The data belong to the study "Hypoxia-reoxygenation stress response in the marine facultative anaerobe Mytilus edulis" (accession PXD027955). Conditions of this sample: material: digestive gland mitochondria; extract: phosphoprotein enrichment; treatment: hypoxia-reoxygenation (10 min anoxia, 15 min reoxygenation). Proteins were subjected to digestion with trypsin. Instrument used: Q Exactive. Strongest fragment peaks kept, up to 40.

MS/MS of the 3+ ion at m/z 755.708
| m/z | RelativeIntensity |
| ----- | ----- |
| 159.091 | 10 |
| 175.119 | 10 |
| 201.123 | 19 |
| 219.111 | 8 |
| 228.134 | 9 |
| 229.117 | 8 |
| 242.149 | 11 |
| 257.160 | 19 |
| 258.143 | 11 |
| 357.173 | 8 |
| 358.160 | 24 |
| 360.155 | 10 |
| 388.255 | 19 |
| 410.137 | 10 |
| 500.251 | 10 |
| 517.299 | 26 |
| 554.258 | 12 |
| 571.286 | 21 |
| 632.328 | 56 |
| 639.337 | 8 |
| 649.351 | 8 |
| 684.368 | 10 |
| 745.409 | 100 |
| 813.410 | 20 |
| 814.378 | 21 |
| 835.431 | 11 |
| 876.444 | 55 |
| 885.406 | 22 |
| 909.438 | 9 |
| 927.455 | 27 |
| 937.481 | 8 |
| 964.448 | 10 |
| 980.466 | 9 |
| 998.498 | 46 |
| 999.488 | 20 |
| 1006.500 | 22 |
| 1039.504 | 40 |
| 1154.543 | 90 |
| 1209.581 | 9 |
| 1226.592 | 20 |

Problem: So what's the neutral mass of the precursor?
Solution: Computed: 2264.102 Da. Method: (m/z − 1.00728) × 3.

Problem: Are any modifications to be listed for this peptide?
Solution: No.

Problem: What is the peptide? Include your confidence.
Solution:
1) IAGSQNLENAIDYMLDELQK (very high)

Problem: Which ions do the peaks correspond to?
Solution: 201.123 int(ID-CO), 228.134 int(NL), 229.117 int(ID), 242.149 b3, 257.160 y2-H2O, 258.143 y2-NH3, 358.160 int(LDE), 388.255 y3, 410.137 int(DYM), 517.299 y4, 554.258 b6-NH3, 571.286 b6, 632.328 y5, 684.368 b7, 745.409 y6, 813.410 b8, 876.444 y7, 909.438 b9-H2O, 927.455 b9, 980.466 b10-H2O, 998.498 b10, 1039.504 y8, 1154.543 y9, 1209.581 b12-NH3, 1226.592 b12

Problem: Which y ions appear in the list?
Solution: y3, y4, y5, y6, y7, y8 and y9.

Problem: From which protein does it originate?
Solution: Carboxypeptidase Q (MEDL_64895, A0A8S3V5R3), residues 72 to 91.

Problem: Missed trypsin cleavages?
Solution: Missed sites: 0.